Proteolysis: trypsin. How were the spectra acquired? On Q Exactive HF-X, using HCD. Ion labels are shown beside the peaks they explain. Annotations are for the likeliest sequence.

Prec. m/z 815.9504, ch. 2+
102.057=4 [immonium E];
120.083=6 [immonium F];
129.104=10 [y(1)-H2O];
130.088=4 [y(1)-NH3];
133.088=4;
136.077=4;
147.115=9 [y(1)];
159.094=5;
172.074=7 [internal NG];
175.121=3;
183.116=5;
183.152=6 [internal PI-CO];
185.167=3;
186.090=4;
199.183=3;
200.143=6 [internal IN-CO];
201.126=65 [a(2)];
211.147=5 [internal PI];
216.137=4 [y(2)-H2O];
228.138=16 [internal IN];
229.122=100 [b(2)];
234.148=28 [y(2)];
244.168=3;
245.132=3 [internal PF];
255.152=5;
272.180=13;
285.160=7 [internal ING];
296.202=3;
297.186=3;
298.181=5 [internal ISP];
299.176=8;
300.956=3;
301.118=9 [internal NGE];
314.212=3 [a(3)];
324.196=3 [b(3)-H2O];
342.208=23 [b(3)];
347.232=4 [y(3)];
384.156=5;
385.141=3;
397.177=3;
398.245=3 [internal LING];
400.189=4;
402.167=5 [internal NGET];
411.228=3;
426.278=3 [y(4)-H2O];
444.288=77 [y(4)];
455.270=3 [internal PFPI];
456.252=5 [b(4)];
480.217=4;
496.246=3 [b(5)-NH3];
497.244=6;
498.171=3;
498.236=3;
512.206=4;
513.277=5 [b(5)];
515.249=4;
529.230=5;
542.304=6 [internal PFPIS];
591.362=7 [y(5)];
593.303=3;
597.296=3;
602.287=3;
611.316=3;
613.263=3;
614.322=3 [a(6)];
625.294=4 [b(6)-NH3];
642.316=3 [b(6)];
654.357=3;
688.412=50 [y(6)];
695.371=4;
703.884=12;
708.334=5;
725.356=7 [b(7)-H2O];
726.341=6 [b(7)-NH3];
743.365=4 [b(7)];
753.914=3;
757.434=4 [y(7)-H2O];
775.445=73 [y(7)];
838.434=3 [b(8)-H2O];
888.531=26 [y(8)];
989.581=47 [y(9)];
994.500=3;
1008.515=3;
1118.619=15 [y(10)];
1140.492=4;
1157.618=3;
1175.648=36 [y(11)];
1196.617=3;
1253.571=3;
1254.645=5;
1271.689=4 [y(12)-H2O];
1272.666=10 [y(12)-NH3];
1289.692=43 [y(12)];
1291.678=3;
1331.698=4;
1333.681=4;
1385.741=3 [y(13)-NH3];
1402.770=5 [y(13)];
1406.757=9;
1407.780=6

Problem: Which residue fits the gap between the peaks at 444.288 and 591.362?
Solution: Observed difference: 147.074. Matching residue: phenylalanine (F). Residue mass: 147.068.

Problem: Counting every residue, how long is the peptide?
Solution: Its length is 15 residues.

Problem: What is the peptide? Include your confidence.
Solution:
1) DLINGETISPFPISK, probability 99%

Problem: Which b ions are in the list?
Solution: b2, b3, b4, b5, b6 and b7.

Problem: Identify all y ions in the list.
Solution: y1, y2, y3, y4, y5, y6, y7, y8, y9, y10, y11, y12 and y13.

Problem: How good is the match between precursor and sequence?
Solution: The calculated m/z comes out at 815.9380, for an error of +15.2 ppm.